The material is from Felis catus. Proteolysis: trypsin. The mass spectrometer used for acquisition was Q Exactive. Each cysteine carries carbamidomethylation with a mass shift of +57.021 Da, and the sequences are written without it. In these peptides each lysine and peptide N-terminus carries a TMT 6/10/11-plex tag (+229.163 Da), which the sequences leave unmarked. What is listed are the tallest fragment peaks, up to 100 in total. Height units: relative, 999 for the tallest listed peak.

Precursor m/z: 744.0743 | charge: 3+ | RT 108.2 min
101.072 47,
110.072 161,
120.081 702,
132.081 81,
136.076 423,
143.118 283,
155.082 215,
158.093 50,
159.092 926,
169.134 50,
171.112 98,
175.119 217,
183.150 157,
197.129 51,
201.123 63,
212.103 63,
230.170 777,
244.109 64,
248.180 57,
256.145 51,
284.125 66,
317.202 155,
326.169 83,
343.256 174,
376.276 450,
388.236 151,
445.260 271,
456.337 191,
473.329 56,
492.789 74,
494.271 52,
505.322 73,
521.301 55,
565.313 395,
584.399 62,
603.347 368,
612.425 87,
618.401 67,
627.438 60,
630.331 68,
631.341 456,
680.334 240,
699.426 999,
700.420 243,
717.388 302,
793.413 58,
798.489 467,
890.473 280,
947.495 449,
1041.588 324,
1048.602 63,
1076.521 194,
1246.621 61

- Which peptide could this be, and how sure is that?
  LIQDVWGIEGPIDAAFTR
ID confidence: confident
Close rivals: none found

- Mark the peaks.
  101.072  Q immonium
120.081  F immonium
143.118  GI-CO internal
155.082  GP internal
158.093  y1-NH3
159.092  W immonium
171.112  GI internal
175.119  y1
230.170  intact tag
244.109  WG internal
284.125  EGP internal
326.169  PID internal
343.256  b1
456.337  b2
494.271  y4
565.313  y5
584.399  b3
680.334  y6
699.426  b4
793.413  y7
798.489  b5
890.473  y8
947.495  y9
1041.588  b7
1076.521  y10
1246.621  y12